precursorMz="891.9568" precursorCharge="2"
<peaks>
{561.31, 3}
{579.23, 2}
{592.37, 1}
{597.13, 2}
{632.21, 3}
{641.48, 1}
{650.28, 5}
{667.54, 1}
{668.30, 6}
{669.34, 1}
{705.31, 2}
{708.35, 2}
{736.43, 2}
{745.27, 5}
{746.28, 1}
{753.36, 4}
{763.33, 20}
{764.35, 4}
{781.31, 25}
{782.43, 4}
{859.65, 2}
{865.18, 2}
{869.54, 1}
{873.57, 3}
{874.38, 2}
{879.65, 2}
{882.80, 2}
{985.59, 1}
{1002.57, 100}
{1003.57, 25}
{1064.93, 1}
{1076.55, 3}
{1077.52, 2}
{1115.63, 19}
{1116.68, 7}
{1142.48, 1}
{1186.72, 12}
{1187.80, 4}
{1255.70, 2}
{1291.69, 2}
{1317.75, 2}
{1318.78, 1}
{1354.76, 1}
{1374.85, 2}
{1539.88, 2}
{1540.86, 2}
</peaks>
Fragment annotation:
m/z 579.23: b6-H2O
m/z 597.13: b6
m/z 650.28: b7-H2O
m/z 668.30: b7
m/z 669.34: b7 13C
m/z 753.36: a8
m/z 763.33: b8-H2O
m/z 781.31: b8
m/z 782.43: b8 13C
m/z 1002.57: y9
m/z 1003.57: y9 13C
m/z 1115.63: y10
m/z 1116.68: y10 13C
m/z 1142.48: b11
m/z 1186.72: y11
m/z 1187.80: y11 13C
m/z 1317.75: y12
m/z 1318.78: y12 13C
Ranking:
  GYTSGMAIPTYIVNAPK (99%)
Precursor mass error: -1.8 ppm | Matched intensity: 81% | Bonds covered: 5 of 16 | Protein: Glutamate 2,3-aminomutase (eam, Q185C5) | Protein positions: 356-372 | Organism: Clostridioides difficile | Observed mass: 1781.899 Da

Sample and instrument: The sample was prepared from Clostridioides difficile 630. The study establishes 15N metabolic labeling for relative protein quantification in Clostridioides difficile 630Δerm. Cytosolic proteomes of cells grown in complex medium (BHI) and two minimal media (CDMM, CDCM), harvested in late exponential and early stationary phase in biological triplicates, were spiked with a 15N-labelled heavy standard and compared with label-free quantification (NSAF, LFQ). Conditions of this sample: strain: 630Δerm; material: cells; extract: cytosolic protein fraction; medium: brain heart infusion (BHI) complex medium; time: late exponential phase; internal standard: 15N-labelled cells grown on 15N-CDCM. Cleaved with trypsin. MS/MS on LTQ Orbitrap Velos, fragmentation by CID. Fragment tolerance: 0.5 m/z.